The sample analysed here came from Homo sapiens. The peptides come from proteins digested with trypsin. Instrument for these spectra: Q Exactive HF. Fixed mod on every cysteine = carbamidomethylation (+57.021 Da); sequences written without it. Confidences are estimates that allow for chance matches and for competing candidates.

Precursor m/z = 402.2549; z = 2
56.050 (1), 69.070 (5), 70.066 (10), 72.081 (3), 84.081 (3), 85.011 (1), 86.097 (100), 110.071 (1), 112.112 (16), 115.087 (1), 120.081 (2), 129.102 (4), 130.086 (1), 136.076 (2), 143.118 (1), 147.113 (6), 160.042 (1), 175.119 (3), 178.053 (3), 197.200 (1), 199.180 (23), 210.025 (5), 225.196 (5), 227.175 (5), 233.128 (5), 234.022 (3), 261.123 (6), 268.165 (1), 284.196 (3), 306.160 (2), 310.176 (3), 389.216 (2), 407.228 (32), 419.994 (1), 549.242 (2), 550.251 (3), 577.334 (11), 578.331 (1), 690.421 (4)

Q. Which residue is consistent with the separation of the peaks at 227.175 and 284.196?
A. The spacing of 57.021 matches glycine (G), whose residue mass is 57.021.

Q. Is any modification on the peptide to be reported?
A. Negative.

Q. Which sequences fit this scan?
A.
1. ILGIPYK (firm)

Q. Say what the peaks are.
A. 70.066 is Imm-P, 84.081 is Imm-K-NH3, 86.097 is Imm-L/I, 129.102 is y1-H2O, 130.086 is y1-NH3, 136.076 is Imm-Y, 147.113 is y1, 199.180 is a2, 227.175 is b2, 233.128 is int. PY-CO, 261.123 is int. PY, 268.165 is int. GIP, 284.196 is b3, 310.176 is y2, 389.216 is y3-H2O, 407.228 is y3, 577.334 is y5, 690.421 is y6

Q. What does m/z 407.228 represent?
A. m/z 407.228 is identified as y3, representing the last 3 residues (PYK), charge 1+.

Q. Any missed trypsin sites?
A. No site was missed.

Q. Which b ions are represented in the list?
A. b2 and b3.

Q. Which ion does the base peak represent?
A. m/z 86.097, ion Imm-L/I, the immonium ion of leucine or isoleucine.